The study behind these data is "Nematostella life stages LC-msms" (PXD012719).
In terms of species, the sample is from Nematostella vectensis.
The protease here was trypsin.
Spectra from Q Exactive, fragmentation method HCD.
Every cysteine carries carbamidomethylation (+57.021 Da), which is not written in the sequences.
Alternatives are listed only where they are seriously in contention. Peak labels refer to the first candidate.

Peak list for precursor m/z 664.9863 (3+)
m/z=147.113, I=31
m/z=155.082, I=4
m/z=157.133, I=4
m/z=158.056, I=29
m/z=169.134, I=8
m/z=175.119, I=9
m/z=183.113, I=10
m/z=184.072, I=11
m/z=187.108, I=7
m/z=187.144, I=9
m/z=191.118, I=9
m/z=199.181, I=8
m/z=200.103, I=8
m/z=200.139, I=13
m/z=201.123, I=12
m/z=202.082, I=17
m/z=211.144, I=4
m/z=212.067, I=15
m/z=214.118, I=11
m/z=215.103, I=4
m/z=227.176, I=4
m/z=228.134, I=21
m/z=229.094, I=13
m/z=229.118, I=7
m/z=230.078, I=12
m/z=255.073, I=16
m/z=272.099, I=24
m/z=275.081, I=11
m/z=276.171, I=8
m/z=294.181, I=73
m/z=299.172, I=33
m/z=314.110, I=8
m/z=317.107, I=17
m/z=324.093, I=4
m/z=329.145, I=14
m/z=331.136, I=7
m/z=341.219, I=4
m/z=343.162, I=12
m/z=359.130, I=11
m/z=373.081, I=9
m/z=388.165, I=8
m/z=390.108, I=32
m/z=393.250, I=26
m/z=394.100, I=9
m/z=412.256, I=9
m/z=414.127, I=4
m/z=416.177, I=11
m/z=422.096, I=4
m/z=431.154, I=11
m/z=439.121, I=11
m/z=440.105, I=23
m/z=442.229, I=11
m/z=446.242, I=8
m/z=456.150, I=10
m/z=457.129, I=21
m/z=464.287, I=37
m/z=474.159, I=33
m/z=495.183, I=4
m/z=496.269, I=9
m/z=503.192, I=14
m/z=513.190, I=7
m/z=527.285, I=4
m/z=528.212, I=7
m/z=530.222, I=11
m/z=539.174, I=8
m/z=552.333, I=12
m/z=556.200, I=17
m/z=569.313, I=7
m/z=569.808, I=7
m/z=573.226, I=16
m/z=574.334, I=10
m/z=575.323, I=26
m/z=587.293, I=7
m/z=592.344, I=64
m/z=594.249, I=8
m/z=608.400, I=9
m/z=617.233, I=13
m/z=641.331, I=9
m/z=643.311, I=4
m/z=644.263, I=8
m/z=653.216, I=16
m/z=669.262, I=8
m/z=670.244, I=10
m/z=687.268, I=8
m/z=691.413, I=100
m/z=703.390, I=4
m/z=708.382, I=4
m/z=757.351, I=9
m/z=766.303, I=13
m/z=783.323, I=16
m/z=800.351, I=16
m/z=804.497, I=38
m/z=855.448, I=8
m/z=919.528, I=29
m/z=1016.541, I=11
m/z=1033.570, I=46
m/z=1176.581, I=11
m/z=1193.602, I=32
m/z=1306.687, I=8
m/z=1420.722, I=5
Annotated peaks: [(147.113, "y1"), (294.181, "y2"), (393.250, "y3"), (464.287, "y4"), (592.344, "y5"), (691.413, "y6"), (804.497, "y7"), (919.528, "y8"), (1033.570, "y9"), (1193.602, "y10"), (1306.687, "y11"), (1420.722, "y12"), (158.056, "b1"), (272.099, "b2"), (359.130, "b3"), (474.159, "b4"), (573.226, "b5"), (687.268, "b6"), (800.351, "b7"), (276.171, "y2-18"), (575.323, "y5-17"), (1016.541, "y9-17"), (1176.581, "y10-17"), (255.073, "b2-17"), (456.150, "b4-18"), (457.129, "b4-17"), (556.200, "b5-17"), (669.262, "b6-18"), (670.244, "b6-17"), (783.323, "b7-17"), (331.136, "a3"), (184.072, "int NS-18"), (187.108, "int DV-28"), (200.103, "int QA"), (200.139, "int NL-28"), (201.123, "int DL-28"), (202.082, "int NS"), (214.118, "int VN"), (215.103, "int DV"), (228.134, "int NL"), (229.118, "int DL"), (230.078, "int ND"), (275.081, "int CN"), (299.172, "int VQA"), (317.107, "int NSD"), (329.145, "int DVN"), (341.219, "int LVQ"), (343.162, "int NDL"), (388.165, "int NLC"), (390.108, "int CND"), (412.256, "int LVQA"), (416.177, "int NSDV"), (442.229, "int DVNL"), (446.242, "int QAVF"), (503.192, "int LCND")]
Candidates, best first:
- [Carbamyl]-NNSDVNLCNDLVQAVFK (confidence 75%)
Precursor neutral mass: 1991.937 Da